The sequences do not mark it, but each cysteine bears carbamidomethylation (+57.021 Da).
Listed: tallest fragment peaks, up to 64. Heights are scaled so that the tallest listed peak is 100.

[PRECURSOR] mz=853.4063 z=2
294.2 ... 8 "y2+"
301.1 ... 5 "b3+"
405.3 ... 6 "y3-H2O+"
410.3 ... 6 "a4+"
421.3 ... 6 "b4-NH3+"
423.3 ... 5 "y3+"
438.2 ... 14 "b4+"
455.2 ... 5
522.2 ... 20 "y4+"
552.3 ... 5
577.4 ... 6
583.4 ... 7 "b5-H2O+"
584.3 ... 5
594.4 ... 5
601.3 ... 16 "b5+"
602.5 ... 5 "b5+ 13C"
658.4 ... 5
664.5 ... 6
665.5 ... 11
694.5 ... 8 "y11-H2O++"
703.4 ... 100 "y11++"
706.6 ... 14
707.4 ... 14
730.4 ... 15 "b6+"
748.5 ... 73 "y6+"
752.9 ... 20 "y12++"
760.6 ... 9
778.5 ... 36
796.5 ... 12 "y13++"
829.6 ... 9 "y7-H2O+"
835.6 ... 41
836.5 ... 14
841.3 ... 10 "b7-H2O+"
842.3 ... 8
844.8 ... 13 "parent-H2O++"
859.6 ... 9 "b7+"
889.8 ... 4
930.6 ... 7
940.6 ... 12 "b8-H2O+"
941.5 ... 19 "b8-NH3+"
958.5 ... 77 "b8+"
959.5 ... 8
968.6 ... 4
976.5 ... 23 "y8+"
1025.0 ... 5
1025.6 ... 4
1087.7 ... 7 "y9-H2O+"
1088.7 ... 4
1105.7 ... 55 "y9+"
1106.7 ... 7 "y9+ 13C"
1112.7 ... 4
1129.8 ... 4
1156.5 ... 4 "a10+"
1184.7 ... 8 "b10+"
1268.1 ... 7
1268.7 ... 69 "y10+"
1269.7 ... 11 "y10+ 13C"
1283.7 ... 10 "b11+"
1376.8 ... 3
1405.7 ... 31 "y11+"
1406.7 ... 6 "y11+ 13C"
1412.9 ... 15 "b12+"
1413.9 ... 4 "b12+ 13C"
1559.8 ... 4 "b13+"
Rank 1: NSVHYEEVPEVEFK
Est. probability: 0.99
PTMs: none; Elemental formula: C77H112N18O26; Calculated monoisotopic mass: 1704.7995 Da; Intensity explained: 75%; Bonds covered: 12 of 13; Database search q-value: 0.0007; From protein: Uncharacterized protein (NWMN_0115, A0A0H3K6D1); Position in protein: 117-130; Organism: Staphylococcus aureus; Precursor neutral mass: 1704.798 Da; Residues whose order the peaks leave open: P9-E10

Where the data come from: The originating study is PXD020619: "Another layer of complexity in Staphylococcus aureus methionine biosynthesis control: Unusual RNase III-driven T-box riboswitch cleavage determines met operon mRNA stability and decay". The sample was prepared from Staphylococcus aureus subsp. aureus str. Newman. Digestion of the proteins employed trypsin. Fragments were measured at unit resolution, so match them within 0.5 m/z.